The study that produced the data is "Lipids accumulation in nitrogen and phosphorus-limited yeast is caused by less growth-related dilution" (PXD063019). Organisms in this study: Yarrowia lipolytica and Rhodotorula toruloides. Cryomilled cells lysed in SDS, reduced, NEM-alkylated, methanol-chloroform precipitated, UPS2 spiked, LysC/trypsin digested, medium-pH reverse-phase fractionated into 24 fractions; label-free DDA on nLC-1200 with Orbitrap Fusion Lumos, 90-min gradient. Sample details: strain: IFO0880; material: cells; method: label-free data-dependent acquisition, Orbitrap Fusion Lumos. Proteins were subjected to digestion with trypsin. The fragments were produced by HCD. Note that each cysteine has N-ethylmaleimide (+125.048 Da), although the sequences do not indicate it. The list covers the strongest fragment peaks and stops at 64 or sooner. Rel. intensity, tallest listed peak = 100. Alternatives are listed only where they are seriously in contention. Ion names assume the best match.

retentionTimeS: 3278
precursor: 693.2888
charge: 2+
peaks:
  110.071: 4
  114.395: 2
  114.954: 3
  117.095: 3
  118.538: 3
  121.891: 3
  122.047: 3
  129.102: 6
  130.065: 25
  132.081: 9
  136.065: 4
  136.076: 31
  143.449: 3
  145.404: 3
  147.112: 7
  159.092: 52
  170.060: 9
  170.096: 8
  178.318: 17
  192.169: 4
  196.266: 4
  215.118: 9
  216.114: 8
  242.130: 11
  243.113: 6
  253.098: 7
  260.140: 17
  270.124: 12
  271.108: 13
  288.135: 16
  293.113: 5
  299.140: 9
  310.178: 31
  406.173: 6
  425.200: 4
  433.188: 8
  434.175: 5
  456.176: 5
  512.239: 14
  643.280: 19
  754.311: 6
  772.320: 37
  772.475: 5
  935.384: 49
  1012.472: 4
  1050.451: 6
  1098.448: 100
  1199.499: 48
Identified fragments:
147.112: y1
310.178: y2
425.200: y3
512.239: y4
643.280: y5
772.320: y6
935.384: y7
1098.448: y8
1199.499: y9
288.135: b2
129.102: y1-H2O
754.311: y6-H2O
270.124: b2-H2O
433.188: b3-H2O
260.140: a2
293.113: int(YE)
456.176: int(YYE)
136.076: immonium Y
159.092: immonium W
Hits:
- WTYYEMSDYK (99%)
Mods: none; Elemental formula: C65H84N12O20S; Monoisotopic mass: 1384.5646 Da; Precursor error: -1.1 ppm; Backbone bonds with an ion: 9 of 9; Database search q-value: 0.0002; Neutral mass: 1384.563 Da; Order not shown by the fragments: none